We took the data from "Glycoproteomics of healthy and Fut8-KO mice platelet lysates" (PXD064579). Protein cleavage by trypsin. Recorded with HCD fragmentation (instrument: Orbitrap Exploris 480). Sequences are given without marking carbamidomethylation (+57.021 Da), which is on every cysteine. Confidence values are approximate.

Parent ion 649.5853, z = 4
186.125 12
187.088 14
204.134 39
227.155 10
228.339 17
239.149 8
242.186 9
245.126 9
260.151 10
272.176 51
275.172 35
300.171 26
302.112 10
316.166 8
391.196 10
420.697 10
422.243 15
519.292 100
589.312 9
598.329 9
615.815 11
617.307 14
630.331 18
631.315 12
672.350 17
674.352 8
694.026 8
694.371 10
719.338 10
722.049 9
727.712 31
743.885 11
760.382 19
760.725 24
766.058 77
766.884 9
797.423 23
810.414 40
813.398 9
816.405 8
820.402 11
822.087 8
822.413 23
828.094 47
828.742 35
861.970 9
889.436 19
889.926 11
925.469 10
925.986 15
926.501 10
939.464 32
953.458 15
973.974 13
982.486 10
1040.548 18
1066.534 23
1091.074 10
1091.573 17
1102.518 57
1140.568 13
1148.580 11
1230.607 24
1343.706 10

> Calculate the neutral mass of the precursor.
2594.312 Da. Working: subtract the proton mass 1.00728 from the m/z, then multiply by 4.

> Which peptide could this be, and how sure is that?
IWDTTQKEHLLKYEYQPFAGK (confidence 99%)

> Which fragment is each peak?
186.125 is y2-18, 204.134 is y2, 242.186 is int(LK), 260.151 is y5^2, 272.176 is a2, 275.172 is y3, 300.171 is b2, 302.112 is int(WD), 316.166 is int(PFA), 422.243 is y4, 519.292 is y5, 615.815 is y10^2, 630.331 is y6-17, 672.350 is y11^2, 674.352 is b11-18^2, 694.026 is y17^3, 727.712 is y18^3, 766.058 is y19^3, 797.423 is y13^2, 810.414 is y7, 828.094 is y20^3, 925.986 is y15^2, 939.464 is y8, 1040.548 is y17^2, 1091.074 is y18^2, 1091.573 is y18^2 isotope, 1102.518 is y9, 1148.580 is y19^2, 1230.607 is y10, 1343.706 is y11

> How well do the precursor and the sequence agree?
-1.9 ppm, based on a calculated m/z of 649.5865.